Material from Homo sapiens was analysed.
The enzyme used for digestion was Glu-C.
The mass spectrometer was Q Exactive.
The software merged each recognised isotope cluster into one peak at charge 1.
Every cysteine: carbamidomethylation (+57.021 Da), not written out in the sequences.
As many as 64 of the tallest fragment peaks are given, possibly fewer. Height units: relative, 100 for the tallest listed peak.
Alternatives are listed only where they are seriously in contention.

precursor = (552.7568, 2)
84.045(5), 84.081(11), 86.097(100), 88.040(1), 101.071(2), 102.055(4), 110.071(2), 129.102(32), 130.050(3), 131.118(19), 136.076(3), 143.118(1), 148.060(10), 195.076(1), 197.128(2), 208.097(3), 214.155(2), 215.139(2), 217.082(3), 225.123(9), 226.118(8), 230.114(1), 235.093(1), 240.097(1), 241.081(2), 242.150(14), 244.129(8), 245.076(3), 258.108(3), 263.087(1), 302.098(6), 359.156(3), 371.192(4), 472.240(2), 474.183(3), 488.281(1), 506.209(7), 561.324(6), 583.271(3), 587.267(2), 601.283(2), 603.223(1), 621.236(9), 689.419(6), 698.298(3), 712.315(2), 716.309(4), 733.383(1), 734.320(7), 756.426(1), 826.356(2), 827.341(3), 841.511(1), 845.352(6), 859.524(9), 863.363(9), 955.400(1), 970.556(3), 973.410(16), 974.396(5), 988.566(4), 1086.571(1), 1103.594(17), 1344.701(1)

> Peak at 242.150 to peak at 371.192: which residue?
That is a gap of 129.042, so it matches glutamate (E) (residue mass 129.043).

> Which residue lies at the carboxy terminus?
Glutamate (E).

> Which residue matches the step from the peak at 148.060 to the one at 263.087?
gap=115.027; residue=aspartate (D); residue mass=115.027

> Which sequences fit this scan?
IQELDKDDE, probability 99%

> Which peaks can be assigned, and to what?
84.045	E-H2O immonium
84.081	K-NH3 immonium
86.097	L/I immonium
88.040	D immonium
101.071	Q immonium
102.055	E immonium
130.050	y1-H2O
148.060	y1
214.155	a2
225.123	b2-NH3
230.114	int QE-CO
240.097	int QE-H2O
242.150	b2
244.129	int DK
245.076	y2-H2O
258.108	int QE
263.087	y2
359.156	int DKD
371.192	b3
472.240	int LDKD
474.183	int DKDD
506.209	y4
603.223	y5-H2O
621.236	y5
716.309	y6-H2O
734.320	y6
845.352	y7-H2O
863.363	y7
973.410	y8-H2O
974.396	y8-NH3